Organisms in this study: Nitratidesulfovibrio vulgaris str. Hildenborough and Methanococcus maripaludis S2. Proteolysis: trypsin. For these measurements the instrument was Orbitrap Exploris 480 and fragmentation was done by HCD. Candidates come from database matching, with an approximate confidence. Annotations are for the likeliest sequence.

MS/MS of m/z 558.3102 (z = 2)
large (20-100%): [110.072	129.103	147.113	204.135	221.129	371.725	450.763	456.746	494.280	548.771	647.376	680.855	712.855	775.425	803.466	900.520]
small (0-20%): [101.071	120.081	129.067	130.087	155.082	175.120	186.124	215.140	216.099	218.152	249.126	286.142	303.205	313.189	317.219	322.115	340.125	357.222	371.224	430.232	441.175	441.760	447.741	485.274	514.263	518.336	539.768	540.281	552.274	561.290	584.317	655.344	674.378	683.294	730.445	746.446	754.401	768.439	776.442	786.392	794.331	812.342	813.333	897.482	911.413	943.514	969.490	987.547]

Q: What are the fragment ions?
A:
  101.071 a2
  129.067 b2
  129.103 y1-18
  130.087 y1-17
  147.113 y1
  216.099 b3
  286.142 internal-GVE
  441.760 y9-18^2+
  450.763 y9^2+
  485.274 y10-18^2+
  494.280 y10^2+
  518.336 y5
  647.376 y6
  746.446 y7
  803.466 y8
  900.520 y9
  987.547 y10

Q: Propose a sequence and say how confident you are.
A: GASPGVESGKVK (near certain, 99%)

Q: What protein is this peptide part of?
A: Phosphoenolpyruvate synthase (ppsA, Q6LY97, Methanococcus maripaludis), residues 342 to 353.

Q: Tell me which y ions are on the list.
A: y1, y5, y6, y7, y8, y9 and y10.